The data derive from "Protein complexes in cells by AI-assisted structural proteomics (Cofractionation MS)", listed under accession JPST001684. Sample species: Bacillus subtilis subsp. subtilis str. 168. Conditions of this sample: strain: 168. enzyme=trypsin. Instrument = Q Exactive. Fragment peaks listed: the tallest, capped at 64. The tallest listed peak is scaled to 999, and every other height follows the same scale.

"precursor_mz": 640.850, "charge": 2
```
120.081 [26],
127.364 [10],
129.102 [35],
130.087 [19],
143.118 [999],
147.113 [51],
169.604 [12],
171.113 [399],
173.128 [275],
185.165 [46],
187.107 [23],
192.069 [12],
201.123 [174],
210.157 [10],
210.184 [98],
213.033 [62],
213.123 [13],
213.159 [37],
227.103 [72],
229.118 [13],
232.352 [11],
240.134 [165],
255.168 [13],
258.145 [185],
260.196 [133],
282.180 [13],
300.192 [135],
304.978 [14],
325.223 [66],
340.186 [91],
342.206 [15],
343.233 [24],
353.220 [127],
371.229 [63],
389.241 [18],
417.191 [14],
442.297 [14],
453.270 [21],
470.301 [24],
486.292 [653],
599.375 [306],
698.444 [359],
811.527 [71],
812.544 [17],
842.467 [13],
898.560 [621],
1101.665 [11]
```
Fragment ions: 147.113 (y1 +K), 260.196 (y2 +I), 389.241 (y3 +E), 486.292 (y4 +P), 129.102 (y1-H2O), 130.087 (y1-NH3), 371.229 (y3-H2O), 210.157 (b2-H2O)
Best hit: KVM(ox)EKYPEIK
How sure: high, 90%
Mods: oxidation on M3 | Formula: C58H97N13O17S | Share of listed intensity explained: 18% | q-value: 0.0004